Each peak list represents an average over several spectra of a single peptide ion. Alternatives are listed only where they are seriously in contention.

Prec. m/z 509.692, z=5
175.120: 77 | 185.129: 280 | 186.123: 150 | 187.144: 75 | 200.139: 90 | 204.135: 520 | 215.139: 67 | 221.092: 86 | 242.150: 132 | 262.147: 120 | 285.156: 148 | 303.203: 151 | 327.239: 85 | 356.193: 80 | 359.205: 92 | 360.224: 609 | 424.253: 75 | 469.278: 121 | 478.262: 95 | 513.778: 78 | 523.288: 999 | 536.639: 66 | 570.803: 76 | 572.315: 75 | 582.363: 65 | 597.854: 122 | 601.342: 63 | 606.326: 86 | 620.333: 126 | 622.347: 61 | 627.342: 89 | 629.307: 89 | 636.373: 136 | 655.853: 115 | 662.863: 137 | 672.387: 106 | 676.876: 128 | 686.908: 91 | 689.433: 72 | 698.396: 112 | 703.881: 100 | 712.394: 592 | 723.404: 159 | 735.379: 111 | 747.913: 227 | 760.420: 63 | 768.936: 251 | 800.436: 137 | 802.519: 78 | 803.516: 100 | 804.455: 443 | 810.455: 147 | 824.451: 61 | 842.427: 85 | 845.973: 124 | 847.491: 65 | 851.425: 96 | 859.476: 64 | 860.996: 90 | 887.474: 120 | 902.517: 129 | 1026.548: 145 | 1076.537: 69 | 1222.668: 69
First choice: IAGINIPDH[Carbamidomethyl]KHAVIALTSIYGVGK (35%) / IAGINIPDHKH[Carbamidomethyl]AVIALTSIYGVGK (35%) / IAGINIPD[Carbamidomethyl]HKHAVIALTSIYGVGK (15%) / IAGINIPDHK[Carbamidomethyl]HAVIALTSIYGVGK (10%)
Taxon: Escherichia coli
Marked peaks, taking the likeliest candidate:
- b2, 185.129
- y2-H2O, 186.123
- int. LT-CO, 187.144
- y2, 204.135
- int. LT, 215.139
- int. YG, 221.092
- b3, 242.150
- y5 2+, 262.147
- int. GIN, 285.156
- y3, 303.203
- int. AGIN, 356.193
- y4, 360.224
- b5, 469.278
- y5, 523.288
- b15 3+, 536.639
- b6, 582.363
- b11 2+, 627.342
- y6, 636.373
- b12 2+, 662.863
- b13-NH3 2+, 703.881
- b13 2+, 712.394
- y7, 723.404
- b14-NH3 2+, 760.420
- b14 2+, 768.936
- b15 2+, 804.455
- y8, 824.451
- b16 2+, 860.996
- b17-H2O 2+, 902.517

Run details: The sample under study is from Escherichia coli. The spectra were recorded with HCD fragmentation.